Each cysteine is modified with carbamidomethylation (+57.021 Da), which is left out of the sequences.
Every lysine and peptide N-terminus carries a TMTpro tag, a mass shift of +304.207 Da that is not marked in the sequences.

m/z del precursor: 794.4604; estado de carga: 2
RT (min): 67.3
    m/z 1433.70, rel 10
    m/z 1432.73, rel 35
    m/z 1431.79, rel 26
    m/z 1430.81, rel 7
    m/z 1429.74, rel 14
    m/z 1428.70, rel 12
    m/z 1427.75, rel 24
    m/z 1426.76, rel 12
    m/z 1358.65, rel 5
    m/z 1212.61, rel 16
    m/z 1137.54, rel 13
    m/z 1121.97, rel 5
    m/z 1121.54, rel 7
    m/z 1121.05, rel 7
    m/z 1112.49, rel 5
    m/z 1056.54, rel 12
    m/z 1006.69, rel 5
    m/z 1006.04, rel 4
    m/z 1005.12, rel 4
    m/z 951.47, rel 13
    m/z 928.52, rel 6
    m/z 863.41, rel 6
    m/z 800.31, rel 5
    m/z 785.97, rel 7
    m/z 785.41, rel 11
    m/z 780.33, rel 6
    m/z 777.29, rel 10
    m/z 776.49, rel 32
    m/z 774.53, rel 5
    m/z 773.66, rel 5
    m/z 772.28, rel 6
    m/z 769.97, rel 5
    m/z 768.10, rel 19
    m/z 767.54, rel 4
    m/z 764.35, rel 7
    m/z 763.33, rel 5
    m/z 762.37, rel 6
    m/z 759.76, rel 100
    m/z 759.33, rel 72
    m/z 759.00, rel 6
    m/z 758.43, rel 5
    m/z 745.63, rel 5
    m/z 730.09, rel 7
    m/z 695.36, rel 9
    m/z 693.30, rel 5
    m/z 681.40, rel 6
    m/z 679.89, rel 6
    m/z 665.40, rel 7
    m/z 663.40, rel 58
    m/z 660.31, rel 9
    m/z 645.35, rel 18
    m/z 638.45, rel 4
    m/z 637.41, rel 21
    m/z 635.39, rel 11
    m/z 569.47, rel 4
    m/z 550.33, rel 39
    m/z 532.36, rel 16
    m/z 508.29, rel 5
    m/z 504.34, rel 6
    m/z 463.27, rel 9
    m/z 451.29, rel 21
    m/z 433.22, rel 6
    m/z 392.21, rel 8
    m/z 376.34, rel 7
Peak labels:
451.29  y1
637.41  y2
800.31  y3
928.52  y4
1056.54  y5
1212.61  y7
376.34  b1
532.36  b3
660.31  b4
951.47  b6
1137.54  b7
504.34  a3
785.41  prec-H2O++
638.45  y2 iso1
Best hit: AGVQQYWK, probability 0.99
Mods: only the fixed ones; Calculated monoisotopic mass: 1586.9066 Da; Precursor error: -0.2 ppm; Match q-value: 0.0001; Protein: Putative secreted lipase (KY5_7581, A0A291QLM0); Protein positions: 215-222; Observed mass: 1586.906 Da; Residues the ladder does not order: G2-V3

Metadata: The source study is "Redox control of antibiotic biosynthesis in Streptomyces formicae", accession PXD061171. Sample organism: Streptomyces formicae. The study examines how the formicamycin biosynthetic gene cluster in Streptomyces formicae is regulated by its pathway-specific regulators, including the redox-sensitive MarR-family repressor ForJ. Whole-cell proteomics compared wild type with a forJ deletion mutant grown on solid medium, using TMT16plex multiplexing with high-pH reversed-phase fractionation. Sample details: material: whole-cell biomass; medium: SFM agar; time: 5 days growth. Proteolysis was carried out with trypsin. Instrument: Orbitrap Eclipse, CID. Expect fragment mass errors of up to 0.5 m/z.